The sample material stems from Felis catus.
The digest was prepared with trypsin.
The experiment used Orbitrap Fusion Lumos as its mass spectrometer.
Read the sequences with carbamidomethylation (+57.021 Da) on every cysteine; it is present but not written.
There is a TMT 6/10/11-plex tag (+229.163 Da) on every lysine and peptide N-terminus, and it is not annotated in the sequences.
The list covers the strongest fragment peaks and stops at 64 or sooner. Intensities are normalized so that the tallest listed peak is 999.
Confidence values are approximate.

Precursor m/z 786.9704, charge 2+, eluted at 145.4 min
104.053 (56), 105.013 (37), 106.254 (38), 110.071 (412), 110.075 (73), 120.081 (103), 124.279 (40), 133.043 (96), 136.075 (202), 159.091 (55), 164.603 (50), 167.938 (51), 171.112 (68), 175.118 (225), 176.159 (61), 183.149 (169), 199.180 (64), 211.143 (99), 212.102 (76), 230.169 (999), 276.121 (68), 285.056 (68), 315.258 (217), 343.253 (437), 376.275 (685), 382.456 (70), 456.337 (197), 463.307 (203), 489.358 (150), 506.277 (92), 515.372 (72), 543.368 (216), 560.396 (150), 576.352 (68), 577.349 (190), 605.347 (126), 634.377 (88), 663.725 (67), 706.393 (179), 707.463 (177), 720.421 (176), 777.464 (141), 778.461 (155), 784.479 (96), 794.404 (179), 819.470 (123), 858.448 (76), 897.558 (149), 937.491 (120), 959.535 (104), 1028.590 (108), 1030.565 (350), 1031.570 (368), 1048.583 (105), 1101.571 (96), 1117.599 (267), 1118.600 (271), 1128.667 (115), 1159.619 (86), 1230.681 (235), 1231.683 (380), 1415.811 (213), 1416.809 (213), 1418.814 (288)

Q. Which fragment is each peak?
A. y(1) at 175.118 | y(10) at 1030.565 | y(11) at 1117.599 | y(12) at 1230.681 | b(1) at 343.253 | b(2) at 456.337 | b(3) at 543.368 | b(6) at 784.479 | b(7) at 897.558 | b(8) at 1028.590 | a(1) at 315.258 | a(3) at 515.372 | prec-NH3 2+ at 778.461 | immonium M at 104.053 | cleaved tag at 230.169 | y(10) M+1 at 1031.570 | y(11) M+1 at 1118.600

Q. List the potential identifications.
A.
* LLSPGSLMVLSAR - 99%
Probable second peptide in the scan: IGSFCLSEAGAGSDAFALK, 3+, precursor 787.08. Ions: y(1) at 376.275 | y(2) at 489.358 | y(3) at 560.396 | b(4) at 634.377 | y(4) at 707.463 | b(5) at 794.404